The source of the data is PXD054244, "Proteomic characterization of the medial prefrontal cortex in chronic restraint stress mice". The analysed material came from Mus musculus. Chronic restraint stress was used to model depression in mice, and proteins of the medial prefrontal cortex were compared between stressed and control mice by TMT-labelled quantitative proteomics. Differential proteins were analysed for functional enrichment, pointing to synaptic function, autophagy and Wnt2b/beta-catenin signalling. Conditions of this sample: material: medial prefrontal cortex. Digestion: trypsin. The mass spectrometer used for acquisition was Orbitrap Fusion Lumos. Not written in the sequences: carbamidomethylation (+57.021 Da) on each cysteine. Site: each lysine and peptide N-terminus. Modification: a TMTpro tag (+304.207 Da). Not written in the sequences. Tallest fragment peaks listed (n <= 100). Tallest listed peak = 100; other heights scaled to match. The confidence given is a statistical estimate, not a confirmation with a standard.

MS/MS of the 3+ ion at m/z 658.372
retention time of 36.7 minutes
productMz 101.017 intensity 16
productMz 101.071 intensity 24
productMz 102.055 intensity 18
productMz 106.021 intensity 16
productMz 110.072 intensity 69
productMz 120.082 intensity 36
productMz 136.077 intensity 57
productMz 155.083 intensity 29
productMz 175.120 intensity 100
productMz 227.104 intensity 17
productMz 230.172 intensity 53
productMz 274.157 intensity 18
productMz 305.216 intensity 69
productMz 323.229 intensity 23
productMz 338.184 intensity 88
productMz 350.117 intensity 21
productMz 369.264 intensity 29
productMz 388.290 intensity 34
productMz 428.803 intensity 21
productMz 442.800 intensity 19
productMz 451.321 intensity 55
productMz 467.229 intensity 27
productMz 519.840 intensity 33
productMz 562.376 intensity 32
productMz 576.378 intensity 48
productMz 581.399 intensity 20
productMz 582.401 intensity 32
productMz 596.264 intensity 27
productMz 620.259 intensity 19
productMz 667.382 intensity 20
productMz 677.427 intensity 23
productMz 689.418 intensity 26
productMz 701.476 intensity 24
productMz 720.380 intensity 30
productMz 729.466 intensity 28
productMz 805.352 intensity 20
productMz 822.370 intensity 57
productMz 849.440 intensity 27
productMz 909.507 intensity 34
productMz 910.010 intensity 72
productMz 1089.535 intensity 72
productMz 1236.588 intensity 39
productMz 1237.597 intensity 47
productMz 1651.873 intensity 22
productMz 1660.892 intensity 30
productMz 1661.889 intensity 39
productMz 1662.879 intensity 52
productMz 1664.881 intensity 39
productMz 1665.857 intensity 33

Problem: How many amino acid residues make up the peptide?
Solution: Its length is 11 residues.

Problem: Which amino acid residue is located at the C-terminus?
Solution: R, that is, arginine.

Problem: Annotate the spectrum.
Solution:
- imm(E), 102.055
- imm(F), 120.082
- imm(Y), 136.077
- y1, 175.120
- whole tag, 305.216
- y2, 338.184
- b1 2+, 369.264
- b2 2+, 442.800
- y3, 467.229
- b4 2+, 519.840
- b5 2+, 576.378
- y4, 596.264
- b7 2+, 689.418
- y6-NH3, 805.352
- y6, 822.370
- y9, 1089.535
- y10, 1236.588
- y10 isotope, 1237.597

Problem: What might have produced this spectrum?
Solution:
  KFPGLPEEEYR: 99%

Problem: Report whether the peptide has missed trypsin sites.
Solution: 1 found, after K1.

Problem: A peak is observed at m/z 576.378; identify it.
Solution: The peak at m/z 576.378 belongs to b5 2+, i.e. the first 5 residues (KFPGL), charge 2+.

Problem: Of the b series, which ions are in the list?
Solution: b1, b2, b4, b5 and b7.

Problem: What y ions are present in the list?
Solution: y1, y2, y3, y4, y6, y9 and y10.